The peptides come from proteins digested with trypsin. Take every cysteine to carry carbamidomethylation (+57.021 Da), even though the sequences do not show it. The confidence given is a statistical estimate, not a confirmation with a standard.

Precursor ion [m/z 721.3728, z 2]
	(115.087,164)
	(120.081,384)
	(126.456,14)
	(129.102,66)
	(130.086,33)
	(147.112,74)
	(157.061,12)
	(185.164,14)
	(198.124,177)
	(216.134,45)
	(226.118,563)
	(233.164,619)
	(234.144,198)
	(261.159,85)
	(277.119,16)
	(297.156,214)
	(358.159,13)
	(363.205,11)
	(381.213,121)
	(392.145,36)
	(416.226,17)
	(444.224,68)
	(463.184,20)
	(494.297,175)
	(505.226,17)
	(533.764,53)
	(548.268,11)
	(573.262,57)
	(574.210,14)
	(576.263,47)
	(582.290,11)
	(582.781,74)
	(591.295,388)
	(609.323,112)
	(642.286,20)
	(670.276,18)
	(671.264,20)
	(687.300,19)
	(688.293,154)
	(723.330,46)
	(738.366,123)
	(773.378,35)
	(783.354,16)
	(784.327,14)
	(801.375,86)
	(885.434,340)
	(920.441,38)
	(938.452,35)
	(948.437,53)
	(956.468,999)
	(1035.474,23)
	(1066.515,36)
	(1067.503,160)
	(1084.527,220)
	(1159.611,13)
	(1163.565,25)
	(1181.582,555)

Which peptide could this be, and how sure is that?
FIPQAFEDLFSK
Estimated confidence: almost certain

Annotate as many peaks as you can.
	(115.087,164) [none]
	(120.081,384) [imm F]
	(126.456,14) [none]
	(129.102,66) [y1-H2O+]
	(130.086,33) [y1-NH3+]
	(147.112,74) [y1+]
	(157.061,12) [none]
	(185.164,14) [none]
	(198.124,177) [internal PQ-CO]
	(216.134,45) [y2-H2O+]
	(226.118,563) [internal PQ]
	(233.164,619) [a2+]
	(234.144,198) [y2+]
	(261.159,85) [b2+]
	(277.119,16) [internal FE]
	(297.156,214) [internal PQA]
	(358.159,13) [internal EDL]
	(363.205,11) [y3-H2O+]
	(381.213,121) [y3+]
	(392.145,36) [internal FED]
	(416.226,17) [none]
	(444.224,68) [internal PQAF]
	(463.184,20) [internal AFED]
	(494.297,175) [y4+]
	(505.226,17) [internal FEDL]
	(533.764,53) [y9-H2O++]
	(548.268,11) [none]
	(573.262,57) [internal PQAFE]
	(574.210,14) [none]
	(576.263,47) [none]
	(582.290,11) [y10-H2O++]
	(582.781,74) [y10-NH3++]
	(591.295,388) [y10++]
	(609.323,112) [y5+]
	(642.286,20) [none]
	(670.276,18) [none]
	(671.264,20) [none]
	(687.300,19) [none]
	(688.293,154) [internal PQAFED]
	(723.330,46) [none]
	(738.366,123) [y6+]
	(773.378,35) [none]
	(783.354,16) [none]
	(784.327,14) [none]
	(801.375,86) [none]
	(885.434,340) [y7+]
	(920.441,38) [none]
	(938.452,35) [y8-H2O+]
	(948.437,53) [b8+]
	(956.468,999) [y8+]
	(1035.474,23) [none]
	(1066.515,36) [y9-H2O+]
	(1067.503,160) [y9-NH3+]
	(1084.527,220) [y9+]
	(1159.611,13) [none]
	(1163.565,25) [y10-H2O+]
	(1181.582,555) [y10+]

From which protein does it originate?
Uncharacterized protein (SMACR_05836, A0A8S8ZFT8), residues 293 to 304.